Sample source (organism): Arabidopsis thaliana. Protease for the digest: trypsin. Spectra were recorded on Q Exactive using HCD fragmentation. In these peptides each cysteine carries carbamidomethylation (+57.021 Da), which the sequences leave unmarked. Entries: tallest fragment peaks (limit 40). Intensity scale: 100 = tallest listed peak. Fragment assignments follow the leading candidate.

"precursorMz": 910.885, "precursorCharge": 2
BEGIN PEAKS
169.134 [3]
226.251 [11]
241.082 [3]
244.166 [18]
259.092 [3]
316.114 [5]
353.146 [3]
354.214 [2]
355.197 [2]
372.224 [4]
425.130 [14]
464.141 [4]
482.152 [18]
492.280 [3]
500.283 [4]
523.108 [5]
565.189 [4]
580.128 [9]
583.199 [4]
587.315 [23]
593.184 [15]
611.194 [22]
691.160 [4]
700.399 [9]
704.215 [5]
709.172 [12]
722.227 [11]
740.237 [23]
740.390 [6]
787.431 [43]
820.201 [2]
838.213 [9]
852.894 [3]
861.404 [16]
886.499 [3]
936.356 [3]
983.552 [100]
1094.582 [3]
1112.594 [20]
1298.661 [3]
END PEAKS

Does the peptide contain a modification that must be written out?
Affirmative: cyclisation to pyroglutamate on the N-terminus and phosphorylation on S3.

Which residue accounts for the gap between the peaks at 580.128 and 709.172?
Observed 129.044, residue mass 129.043, matched to glutamate (E).

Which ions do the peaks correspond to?
ion	m/z
y2 +PK	244.166
y3 +Q	372.224
y4 +Q	500.283
y5 +S	587.315
y6 +L	700.399
y7 +S	787.431
y8 +V	886.499
y9 +P	983.552
y9²⁺	492.280
y10 +E	1112.594
y12 +GE	1298.661
b2 +[Gln->pyro-Glu]-QE	241.082
b4 +S[Phospho]D	523.108
b5 +G	580.128
b6 +E	709.172
b7 +E	838.213
y3-H2O	354.214
y3-NH3	355.197
y10-H2O	1094.582
b4-H3PO4	425.130
b5-H3PO4	482.152
b6-H3PO4	611.194
b6-H2O	691.160
b7-H3PO4	740.237
b7-H2O	820.201
b9-H3PO4	936.356
int. EE	259.092
int. GEE	316.114

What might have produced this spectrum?
[Gln->pyro-Glu]-QES[Phospho]DGEEPVSLSQQPK
Conf.: 0.99

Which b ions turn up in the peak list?
b2, b4, b5, b6 and b7.

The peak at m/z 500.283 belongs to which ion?
The m/z 500.283 peak is y4, meaning the last 4 residues (QQPK), charge 1+.

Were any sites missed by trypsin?
Missed sites: 0.

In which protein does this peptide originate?
(thale cress) hypothetical protein (AT9943_LOCUS5642, A0A7G2E9A5), residues 247 to 262 (other genes whose proteins hold it: 5).